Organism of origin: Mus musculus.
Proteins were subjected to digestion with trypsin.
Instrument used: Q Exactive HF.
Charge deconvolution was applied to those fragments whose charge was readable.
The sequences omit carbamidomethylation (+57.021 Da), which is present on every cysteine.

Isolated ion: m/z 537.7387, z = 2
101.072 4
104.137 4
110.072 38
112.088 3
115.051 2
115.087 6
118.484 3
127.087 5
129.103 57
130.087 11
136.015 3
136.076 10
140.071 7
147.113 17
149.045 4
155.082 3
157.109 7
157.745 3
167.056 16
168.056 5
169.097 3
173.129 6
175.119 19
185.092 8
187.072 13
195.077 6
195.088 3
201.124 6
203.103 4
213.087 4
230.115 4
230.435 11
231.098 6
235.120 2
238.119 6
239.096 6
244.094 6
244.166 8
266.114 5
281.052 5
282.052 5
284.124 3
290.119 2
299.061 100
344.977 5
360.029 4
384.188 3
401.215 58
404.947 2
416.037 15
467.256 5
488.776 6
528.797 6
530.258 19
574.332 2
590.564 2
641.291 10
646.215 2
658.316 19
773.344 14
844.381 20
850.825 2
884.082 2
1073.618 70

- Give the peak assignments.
  175.119: y(1), 401.215: y(3), 530.258: y(4), 658.316: y(5), 773.344: y(6), 844.381: y(7), 231.098: b(2), 157.109: y(1)-18, 384.188: y(3)-17, 641.291: y(5)-17, 213.087: b(2)-18, 284.124: b(3)-18, 203.103: a(2), 101.072: Q immonium, 112.088: R-17 immonium

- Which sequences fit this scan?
  ETADQEPER, probability 99%

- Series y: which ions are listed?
  y1, y3, y4, y5, y6 and y7.

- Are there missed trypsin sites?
  Zero.

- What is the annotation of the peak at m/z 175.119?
  For m/z 175.119, the assignment is y(1): the last residue (R), charge 1+.

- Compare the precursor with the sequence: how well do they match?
  Calculated m/z: 537.7385; error: +0.3 ppm.